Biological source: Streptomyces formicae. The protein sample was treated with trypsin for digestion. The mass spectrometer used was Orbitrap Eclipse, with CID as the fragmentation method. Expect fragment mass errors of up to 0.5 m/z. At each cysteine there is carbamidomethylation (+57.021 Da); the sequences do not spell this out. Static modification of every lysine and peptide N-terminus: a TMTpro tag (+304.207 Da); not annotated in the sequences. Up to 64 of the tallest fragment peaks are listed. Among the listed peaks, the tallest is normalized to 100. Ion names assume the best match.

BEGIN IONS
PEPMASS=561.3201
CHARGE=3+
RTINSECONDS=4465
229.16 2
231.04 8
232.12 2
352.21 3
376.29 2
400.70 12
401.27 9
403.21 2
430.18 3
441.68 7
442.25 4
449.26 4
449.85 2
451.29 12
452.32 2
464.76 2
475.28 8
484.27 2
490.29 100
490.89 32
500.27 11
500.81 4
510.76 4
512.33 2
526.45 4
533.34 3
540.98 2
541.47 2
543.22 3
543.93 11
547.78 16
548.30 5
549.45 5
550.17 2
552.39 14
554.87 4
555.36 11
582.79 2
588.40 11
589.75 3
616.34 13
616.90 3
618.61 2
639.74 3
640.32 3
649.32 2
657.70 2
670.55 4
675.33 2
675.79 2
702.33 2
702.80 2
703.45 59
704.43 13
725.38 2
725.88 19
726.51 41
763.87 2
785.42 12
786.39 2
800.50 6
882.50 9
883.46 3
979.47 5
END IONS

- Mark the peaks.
  b1 = 376.29 | y8(2+) = 441.68 | b6(2+) = 449.26 | b2 = 475.28 | y9(2+) = 490.29 | y4-18 = 500.27 | b8(2+) = 526.45 | y10(2+) = 547.78 | prec-18(3+) = 555.36 | b3 = 588.40 | b4 = 703.45 | b4+i = 704.43 | y7 = 785.42 | y7+i = 786.39 | b5 = 800.50 | y8 = 882.50 | y8+i = 883.46 | y9 = 979.47

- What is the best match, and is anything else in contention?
  AVIDPPPGLIDDR
Confidence in the match: confident, 98%